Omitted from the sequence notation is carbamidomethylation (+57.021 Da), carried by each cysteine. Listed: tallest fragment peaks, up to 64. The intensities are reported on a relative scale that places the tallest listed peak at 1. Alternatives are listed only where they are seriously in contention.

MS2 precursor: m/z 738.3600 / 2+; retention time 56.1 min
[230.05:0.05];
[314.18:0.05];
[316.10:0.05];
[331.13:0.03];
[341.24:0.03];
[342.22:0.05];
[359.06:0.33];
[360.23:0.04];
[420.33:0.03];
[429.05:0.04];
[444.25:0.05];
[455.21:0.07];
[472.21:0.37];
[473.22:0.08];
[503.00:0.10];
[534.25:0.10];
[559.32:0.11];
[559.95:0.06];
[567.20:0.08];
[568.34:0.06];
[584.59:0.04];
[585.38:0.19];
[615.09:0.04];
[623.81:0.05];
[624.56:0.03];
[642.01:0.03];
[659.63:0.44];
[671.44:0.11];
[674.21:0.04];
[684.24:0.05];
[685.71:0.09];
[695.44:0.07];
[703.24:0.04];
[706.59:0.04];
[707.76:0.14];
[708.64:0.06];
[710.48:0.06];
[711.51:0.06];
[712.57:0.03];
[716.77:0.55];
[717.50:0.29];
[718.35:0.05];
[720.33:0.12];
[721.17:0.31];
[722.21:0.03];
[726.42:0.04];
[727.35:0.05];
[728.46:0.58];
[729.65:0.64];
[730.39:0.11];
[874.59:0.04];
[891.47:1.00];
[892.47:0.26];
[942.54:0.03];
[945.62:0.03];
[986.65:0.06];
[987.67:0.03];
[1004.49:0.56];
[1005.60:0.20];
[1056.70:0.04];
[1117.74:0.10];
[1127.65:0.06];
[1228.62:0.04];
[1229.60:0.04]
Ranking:
- [Carbamyl]-DAEIIYGHNATTK	0.55
Observed mass: 1474.705 Da
Peaks accounted for:
y4: 420.33
y5: 534.25
y6: 671.44
y7: 728.46
y8: 891.47
y9: 1004.49
y9^2: 503.00
y10: 1117.74
y10^2: 559.32
y12^2: 659.63
b3: 359.06
b4: 472.21
b5: 585.38
b8: 942.54
b9: 1056.70
b10: 1127.65
y7-H2O: 710.48
y9-H2O: 986.65
y11-NH3: 1229.60
b3-H2O: 341.24
b5-H2O: 567.20
b6-H2O: 730.39
a4: 444.25
a6: 720.33
prec-H2O^2: 729.65
b3 M+1: 360.23
b4 M+1: 473.22
y8 M+1: 892.47
y9 M+1: 1005.60

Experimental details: The sample was taken from Bacillus subtilis subsp. subtilis str. 168. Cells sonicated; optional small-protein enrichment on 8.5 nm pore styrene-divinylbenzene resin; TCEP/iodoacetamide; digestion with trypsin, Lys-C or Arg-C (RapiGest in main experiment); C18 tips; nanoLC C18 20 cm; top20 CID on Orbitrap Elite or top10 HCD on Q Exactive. Recorded for this sample: strain: 168 trp+; material: cells; extract: Lys-C digest; method: LTQ Orbitrap Elite, CID. The enzyme used for digestion was trypsin. Acquired with CID fragmentation. Expect fragment mass errors of up to 0.5 m/z.